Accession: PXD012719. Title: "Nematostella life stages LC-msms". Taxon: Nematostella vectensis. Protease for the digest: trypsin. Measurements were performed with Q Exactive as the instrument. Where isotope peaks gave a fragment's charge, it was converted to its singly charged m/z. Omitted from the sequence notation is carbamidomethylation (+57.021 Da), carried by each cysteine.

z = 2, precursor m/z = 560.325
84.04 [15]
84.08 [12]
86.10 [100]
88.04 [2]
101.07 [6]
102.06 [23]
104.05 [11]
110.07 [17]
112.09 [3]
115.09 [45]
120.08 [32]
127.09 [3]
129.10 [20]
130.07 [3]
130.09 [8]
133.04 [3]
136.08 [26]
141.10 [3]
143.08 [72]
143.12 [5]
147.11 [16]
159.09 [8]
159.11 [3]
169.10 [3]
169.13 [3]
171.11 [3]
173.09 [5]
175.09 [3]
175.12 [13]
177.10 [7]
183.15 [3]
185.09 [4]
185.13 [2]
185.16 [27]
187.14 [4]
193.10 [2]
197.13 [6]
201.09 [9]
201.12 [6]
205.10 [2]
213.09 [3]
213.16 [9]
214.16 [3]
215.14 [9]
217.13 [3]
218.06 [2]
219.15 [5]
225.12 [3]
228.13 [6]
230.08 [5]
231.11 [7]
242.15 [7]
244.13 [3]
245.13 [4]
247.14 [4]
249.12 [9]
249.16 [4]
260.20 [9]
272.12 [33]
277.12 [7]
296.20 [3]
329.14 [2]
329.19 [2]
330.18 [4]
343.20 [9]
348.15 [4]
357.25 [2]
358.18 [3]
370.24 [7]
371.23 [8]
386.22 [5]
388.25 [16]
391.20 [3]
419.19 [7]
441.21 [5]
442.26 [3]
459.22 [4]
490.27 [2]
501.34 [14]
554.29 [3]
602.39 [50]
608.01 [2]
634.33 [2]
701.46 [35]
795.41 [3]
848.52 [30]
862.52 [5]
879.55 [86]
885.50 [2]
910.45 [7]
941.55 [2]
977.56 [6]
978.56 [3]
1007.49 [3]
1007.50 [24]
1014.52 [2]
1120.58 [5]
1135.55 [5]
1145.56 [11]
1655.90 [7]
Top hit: AAEFVTIQLK
Confidence in the match: very high
Formula: C52H86N12O15; Calculated mass: 1118.6336 Da; Bonds covered: 8 of 9; Protein: Vitellogenin (NEMVEDRAFT_v1g205229, A7S177); Protein positions: 1116-1125; Neutral mass: 1118.635 Da; Specificity: one end was not made by the enzyme; Stretches of unproven order: none
Peak annotations:
- y1, 147.11
- y2, 260.20
- y3, 388.25
- y4, 501.34
- y5, 602.39
- y6, 701.46
- y7, 848.52
- y8, 977.56
- b2, 143.08
- b3, 272.12
- b4, 419.19
- y1-18, 129.10
- y1-17, 130.09
- y3-18, 370.24
- y3-17, 371.23
- a2, 115.09
- a3, 244.13
- a4, 391.20
- internal-AE-28, 173.09
- internal-TI-28, 187.14
- internal-TI-18, 197.13
- internal-AE, 201.09
- internal-VT, 201.12
- internal-IQ-28, 214.16
- internal-TI, 215.14
- internal-FV-28, 219.15
- internal-IQ, 242.15
- internal-FV, 247.14
- internal-EF-28, 249.12
- internal-EF, 277.12
- internal-TIQ, 343.20
- internal-AEF, 348.15
- internal-VTIQ, 442.26
- immonium E-18, 84.04
- immonium K-17, 84.08
- immonium L/I, 86.10
- immonium Q, 101.07
- immonium E, 102.06
- immonium F, 120.08